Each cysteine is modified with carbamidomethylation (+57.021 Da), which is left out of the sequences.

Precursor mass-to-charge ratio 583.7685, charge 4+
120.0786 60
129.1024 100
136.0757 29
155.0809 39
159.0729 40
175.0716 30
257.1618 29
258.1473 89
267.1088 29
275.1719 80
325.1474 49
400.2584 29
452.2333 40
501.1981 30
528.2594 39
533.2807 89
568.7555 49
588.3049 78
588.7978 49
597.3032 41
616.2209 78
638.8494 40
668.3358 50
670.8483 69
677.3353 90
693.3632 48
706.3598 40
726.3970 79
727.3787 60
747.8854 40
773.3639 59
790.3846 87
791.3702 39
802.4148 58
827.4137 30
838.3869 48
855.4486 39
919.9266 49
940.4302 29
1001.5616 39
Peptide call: TGPSSNDDM(ox)AFQFKPRM(ox)DQK 0.90
Modifications: oxidation on M9 and oxidation on M17; Theoretical neutral mass: 2331.0260 Da; Intensity explained: 48%; Bond coverage: 6 of 19; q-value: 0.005; Measured neutral mass: 2331.045 Da
Fragment ions: y2 (275.1719), y6 (790.3846), y8 2+ (533.2807), y9 2+ (597.3032), y10 2+ (670.8483), y11 2+ (706.3598), y1-H2O (129.1024), y2-H2O (257.1618), y2-NH3 (258.1473), y6-NH3 (773.3639), y9-H2O 2+ (588.3049), y9-NH3 2+ (588.7978), b4-H2O (325.1474), internal PSSNDD (616.2209), immonium F (120.0786)

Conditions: The sample was obtained from Cyprinus carpio. The study examines how common carp skin mucus proteins change after exposure to the ciliate parasite Ichthyophthirius multifiliis. Fish were exposed by cohabitation with naturally infected gourami, and their skin mucus was sampled at 1 and 9 days post-exposure, alongside non-exposed controls (3 fish per group). Recorded for this sample: material: skin mucus; treatment: Ichthyophthirius multifiliis exposure by cohabitation; time: 9 days post-exposure; group: exposed 9 days. Proteins were proteolysed with trypsin. Instrument for these spectra: TripleTOF 5600.